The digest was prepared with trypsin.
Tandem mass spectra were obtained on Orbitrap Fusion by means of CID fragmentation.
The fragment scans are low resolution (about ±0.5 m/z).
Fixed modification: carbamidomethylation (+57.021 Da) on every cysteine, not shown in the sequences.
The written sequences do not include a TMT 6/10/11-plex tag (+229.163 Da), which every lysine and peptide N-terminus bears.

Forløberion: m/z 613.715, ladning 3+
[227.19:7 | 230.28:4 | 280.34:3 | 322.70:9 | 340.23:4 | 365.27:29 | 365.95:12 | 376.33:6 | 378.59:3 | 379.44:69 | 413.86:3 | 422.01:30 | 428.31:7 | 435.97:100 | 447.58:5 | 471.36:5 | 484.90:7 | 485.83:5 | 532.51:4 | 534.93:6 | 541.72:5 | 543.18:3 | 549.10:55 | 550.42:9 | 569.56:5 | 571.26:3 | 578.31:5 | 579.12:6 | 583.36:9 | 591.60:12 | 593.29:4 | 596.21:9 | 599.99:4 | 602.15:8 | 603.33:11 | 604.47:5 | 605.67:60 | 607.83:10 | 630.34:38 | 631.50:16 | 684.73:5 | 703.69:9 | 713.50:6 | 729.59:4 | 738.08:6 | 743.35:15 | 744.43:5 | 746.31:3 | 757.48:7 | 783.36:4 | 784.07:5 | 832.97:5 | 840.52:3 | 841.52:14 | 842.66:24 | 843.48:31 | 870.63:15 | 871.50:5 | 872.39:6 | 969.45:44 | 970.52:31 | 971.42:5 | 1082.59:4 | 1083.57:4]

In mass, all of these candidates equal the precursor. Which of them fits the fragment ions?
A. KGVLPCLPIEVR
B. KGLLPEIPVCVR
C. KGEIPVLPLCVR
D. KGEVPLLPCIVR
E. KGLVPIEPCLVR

KGLLPEIPVCVR, listed as B. Matched b and y ions per candidate: 6 for A, 17 for B, 9 for C, 12 for D and 8 for E.

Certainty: near certain, 99%
Ion assignments: b4++ 435.97, b3++ 379.44, b7++ 605.67, b6++ 549.10, y8 969.45, y5 630.34, y8 isotope 970.52, a4 842.66, y5 isotope 631.50, b4 870.63, y6 743.35, precursor-H2O+++ 607.83, b9++ 703.69, b2++ 322.70, b3 757.48, y7 872.39, b4 isotope 871.50, y9++ 541.72, b11++ 832.97, y6 isotope 744.43, y9 1082.59, a3 729.59, y9 isotope 1083.57